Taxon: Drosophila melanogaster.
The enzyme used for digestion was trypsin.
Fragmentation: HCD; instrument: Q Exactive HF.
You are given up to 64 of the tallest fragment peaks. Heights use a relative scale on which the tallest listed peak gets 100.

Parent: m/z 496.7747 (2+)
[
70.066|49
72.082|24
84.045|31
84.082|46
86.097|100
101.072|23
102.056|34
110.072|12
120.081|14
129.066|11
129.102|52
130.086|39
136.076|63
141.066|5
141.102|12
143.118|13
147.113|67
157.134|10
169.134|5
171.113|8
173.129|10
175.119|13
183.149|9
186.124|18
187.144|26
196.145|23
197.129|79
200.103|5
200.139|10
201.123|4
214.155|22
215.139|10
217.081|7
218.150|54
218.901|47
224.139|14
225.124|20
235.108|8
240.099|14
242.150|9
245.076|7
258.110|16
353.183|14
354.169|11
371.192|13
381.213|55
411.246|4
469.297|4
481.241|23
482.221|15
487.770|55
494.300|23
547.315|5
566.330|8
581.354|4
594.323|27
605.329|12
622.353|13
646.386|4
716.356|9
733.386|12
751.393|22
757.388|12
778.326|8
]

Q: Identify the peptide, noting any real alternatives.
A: QLEQIYAK, probability 99%

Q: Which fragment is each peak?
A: Imm-E-H2O (84.045), Imm-K-NH3 (84.082), Imm-L/I (86.097), a1 (101.072), Imm-E (102.056), y1-H2O (129.102), y1-NH3 (130.086), Imm-Y (136.076), y1 (147.113), y2-H2O (200.139), y2-NH3 (201.123), a2 (214.155), y2 (218.150), b2-H2O (224.139), b2-NH3 (225.124), int YA (235.108), int EQ-H2O (240.099), b2 (242.150), int EQ (258.110), b3-H2O (353.183), b3-NH3 (354.169), b3 (371.192), y3 (381.213), b4-H2O (481.241), b4-NH3 (482.221), parent-H2O²⁺ (487.770), y4 (494.300), b5-H2O (594.323), y5-NH3 (605.329), y5 (622.353), y6-H2O (733.386), y6 (751.393), b6-H2O (757.388)

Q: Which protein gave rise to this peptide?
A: Muscle-specific protein 300 kDa (Msp300, M9MRD1), residues 11681 to 11688.

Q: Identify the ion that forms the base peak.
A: At m/z 86.097 the ion is Imm-L/I, which denotes the immonium ion of leucine or isoleucine.